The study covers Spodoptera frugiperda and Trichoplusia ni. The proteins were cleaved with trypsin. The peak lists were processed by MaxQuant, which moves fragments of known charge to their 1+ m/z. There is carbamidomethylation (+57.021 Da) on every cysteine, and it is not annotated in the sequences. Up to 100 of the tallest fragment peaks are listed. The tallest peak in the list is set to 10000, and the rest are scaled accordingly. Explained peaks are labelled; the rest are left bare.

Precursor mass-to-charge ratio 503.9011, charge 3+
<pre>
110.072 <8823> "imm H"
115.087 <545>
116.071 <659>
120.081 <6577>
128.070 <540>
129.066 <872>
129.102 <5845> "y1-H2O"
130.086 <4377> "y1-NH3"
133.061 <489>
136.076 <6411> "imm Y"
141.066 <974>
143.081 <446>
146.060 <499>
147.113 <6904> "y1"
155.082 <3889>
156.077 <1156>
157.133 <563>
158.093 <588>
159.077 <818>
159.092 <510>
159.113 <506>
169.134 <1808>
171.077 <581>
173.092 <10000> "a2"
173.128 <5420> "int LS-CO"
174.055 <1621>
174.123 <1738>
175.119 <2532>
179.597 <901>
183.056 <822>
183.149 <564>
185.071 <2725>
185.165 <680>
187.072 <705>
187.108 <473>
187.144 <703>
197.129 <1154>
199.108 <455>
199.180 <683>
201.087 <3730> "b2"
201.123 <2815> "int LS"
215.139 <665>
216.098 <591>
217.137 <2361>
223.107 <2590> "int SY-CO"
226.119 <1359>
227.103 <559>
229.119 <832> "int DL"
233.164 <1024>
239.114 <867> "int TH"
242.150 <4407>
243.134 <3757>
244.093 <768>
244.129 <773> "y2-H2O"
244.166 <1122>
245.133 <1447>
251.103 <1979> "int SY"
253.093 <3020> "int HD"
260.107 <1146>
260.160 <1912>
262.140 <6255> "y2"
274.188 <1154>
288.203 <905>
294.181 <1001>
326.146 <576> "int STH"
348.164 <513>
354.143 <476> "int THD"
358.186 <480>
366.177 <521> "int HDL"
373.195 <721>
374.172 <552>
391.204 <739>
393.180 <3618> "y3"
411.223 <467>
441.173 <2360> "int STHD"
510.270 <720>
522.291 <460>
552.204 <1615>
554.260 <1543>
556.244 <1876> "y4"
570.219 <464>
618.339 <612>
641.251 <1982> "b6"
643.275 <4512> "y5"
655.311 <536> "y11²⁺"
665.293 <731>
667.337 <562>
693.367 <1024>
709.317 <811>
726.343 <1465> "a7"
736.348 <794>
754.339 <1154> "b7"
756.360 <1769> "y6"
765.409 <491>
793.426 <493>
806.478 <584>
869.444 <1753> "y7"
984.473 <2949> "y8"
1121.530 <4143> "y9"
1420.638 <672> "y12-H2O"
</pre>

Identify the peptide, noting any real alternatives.
AESTHDLLSYMDK
Conf.: confident, 99%

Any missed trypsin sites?
The peptide contains none.

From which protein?
Glycogen [starch] synthase (LOC118280302, A0A9R0F125, Spodoptera frugiperda), residues 13 to 25; the same sequence is also encoded elsewhere (other genes: 2).

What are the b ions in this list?
b2, b6 and b7.

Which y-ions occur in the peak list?
y1, y2, y3, y4, y5, y6, y7, y8, y9 and y11.